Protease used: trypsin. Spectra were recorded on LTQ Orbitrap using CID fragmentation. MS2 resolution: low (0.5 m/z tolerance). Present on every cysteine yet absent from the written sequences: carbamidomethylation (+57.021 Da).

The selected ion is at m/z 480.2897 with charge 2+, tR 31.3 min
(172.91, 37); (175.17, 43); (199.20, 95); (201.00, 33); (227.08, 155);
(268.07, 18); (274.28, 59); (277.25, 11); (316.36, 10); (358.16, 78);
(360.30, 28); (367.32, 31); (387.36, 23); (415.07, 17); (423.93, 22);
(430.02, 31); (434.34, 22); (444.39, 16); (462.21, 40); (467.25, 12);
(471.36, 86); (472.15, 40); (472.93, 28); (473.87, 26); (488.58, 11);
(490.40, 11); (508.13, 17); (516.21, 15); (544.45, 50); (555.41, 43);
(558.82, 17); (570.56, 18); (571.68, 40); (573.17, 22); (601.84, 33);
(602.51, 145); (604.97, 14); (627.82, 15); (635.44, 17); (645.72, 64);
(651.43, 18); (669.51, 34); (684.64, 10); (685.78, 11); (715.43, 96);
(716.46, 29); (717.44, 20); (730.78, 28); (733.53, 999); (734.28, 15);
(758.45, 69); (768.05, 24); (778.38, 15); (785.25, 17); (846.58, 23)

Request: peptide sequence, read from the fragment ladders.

With a charge of 2+, the precursor at m/z 480.2897 amounts to 958.565 Da as a neutral molecule.

Reading the y ions from the C-terminus, with water plus a proton (19.018) as the start:
y1 175.17: +156.15 = R
y2 274.28: +99.11 = V
y3 387.36: +113.08 = L/I
y5 602.51: +215.15 = a gap that fits K/Q + S, or N + T (order open)
y6 733.53: +131.02 = M
y7 846.58: +113.05 = L/I
Final y -> MH+: 112.99 = L/I

b series, N-terminal end first, starting from the mass of a proton (1.007):
b2 227.08: +226.07 = a gap that fits E + P, or L/I + L/I (order open)
b3 358.16: +131.08 = M
b5 573.17: +215.01 = a gap that fits K/Q + S, or N + T (order open)
Remainder from the last b ion to MH+ minus water: 368.39 = an open gap

Together the steps give LLM<gap 215.01>LVR, with each open stretch written as its mass. Any L could be I.

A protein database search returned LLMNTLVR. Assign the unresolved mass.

NT accounts for the 215.01 gap (calc. 215.091).
The peptide's calculated mass is 958.563 Da.

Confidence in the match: 0.99
Interpreted peaks:
y1: 175.17
a2: 199.20
b2: 227.08
y2: 274.28
b3: 358.16
y6++: 367.32
y3: 387.36
y7++: 423.93
b5-H2O: 555.41
b5: 573.17
y5: 602.51
b6-NH3: 669.51
y6-H2O: 715.43
y6: 733.53
y7: 846.58